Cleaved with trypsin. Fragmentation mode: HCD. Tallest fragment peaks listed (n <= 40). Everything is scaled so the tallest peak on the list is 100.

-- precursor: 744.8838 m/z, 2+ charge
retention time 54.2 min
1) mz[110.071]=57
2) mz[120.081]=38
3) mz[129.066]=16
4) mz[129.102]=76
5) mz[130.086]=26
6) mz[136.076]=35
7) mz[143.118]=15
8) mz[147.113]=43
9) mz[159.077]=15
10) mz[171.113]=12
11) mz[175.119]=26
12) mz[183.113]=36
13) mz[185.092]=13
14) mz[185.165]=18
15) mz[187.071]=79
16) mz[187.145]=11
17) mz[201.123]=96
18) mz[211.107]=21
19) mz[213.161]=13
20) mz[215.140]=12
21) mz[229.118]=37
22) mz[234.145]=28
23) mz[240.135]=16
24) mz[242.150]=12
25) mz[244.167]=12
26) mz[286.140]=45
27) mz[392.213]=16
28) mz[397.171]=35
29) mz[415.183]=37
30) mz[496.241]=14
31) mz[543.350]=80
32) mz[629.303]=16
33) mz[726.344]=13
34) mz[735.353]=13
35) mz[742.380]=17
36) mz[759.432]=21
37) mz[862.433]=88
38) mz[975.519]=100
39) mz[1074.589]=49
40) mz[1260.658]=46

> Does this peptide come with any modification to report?
No, none to report.

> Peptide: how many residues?
Residues: 14.

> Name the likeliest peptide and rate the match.
EVGEVLCTDPLVSK (confidence 99%)

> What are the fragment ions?
y1 = 147.11, y2 = 234.15, y5 = 543.35, y7 = 759.43, y8 = 862.43, y9 = 975.52, y10 = 1074.59, y12 = 1260.66, b2 = 229.12, b3 = 286.14, b4 = 415.18, y1-H2O = 129.10, y1-NH3 = 130.09, b2-H2O = 211.11, b4-H2O = 397.17, b5-H2O = 496.24, a2 = 201.12, int. GE-CO = 159.08, int. VL-CO = 185.17, int. GE = 187.07, int. VL = 213.16

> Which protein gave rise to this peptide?
Succinate-semialdehyde dehydrogenase, mitochondrial (Aldh5a1, Q8BWF0, Mus musculus), residues 254 to 267.